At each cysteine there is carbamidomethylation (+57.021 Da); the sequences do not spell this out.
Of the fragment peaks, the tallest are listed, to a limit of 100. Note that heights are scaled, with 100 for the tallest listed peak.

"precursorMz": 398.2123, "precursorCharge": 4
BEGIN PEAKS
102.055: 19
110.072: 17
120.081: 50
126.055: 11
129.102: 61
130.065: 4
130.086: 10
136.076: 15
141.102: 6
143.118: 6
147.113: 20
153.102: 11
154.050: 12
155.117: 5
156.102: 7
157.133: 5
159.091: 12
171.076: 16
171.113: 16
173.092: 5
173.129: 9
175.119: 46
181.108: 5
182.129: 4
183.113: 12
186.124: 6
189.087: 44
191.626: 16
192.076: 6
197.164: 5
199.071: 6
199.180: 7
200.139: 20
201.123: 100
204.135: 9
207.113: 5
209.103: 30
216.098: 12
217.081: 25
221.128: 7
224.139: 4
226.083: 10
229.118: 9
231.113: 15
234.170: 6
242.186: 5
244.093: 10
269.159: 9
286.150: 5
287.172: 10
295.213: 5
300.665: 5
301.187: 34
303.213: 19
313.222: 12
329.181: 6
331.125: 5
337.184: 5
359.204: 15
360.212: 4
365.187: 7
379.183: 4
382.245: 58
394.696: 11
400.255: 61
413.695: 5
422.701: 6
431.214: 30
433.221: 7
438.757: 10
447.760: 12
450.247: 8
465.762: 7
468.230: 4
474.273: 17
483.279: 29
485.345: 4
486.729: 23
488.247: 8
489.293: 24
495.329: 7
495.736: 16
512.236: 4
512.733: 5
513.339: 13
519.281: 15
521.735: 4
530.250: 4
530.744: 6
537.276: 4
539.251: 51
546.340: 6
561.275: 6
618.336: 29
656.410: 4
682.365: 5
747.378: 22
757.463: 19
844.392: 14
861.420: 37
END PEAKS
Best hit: KAISISENEEWKR
Conf.: confident
Lower-ranked matches: none
Molecular formula: C69H112N20O23; Monoisotopic mass: 1588.8209 Da; From protein: Cytochrome P450 3A13 (Cyp3a13, Q64464); Measured neutral mass: 1588.820 Da; Stretches of unproven order: K1-A2
Marked peaks:
m/z 102.055: immonium E
m/z 159.091: immonium W
m/z 175.119: y1
m/z 182.129: b2-H2O
m/z 183.113: b2-NH3
m/z 191.626: b4-H2O++
m/z 200.139: b2
m/z 295.213: b3-H2O
m/z 300.665: y4-H2O++
m/z 303.213: y2
m/z 313.222: b3
m/z 331.125: internal-SEN
m/z 365.187: y5-H2O++
m/z 382.245: b4-H2O
m/z 400.255: b4
m/z 422.701: y6-NH3++
m/z 431.214: y6++
m/z 485.345: a5
m/z 486.729: y7-H2O++
m/z 489.293: y3
m/z 495.329: b5-H2O
m/z 495.736: y7++
m/z 513.339: b5
m/z 530.250: y8-H2O++
m/z 539.251: y8++
m/z 618.336: y4
m/z 747.378: y5
m/z 844.392: y6-NH3
m/z 861.420: y6

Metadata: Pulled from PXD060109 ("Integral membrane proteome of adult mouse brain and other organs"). The sample was taken from Mus musculus. Recorded for this sample: genotype: wild type; material: intestine; extract: integral membrane fraction (carbonate-extracted); time: adult. Digestion was done with trypsin.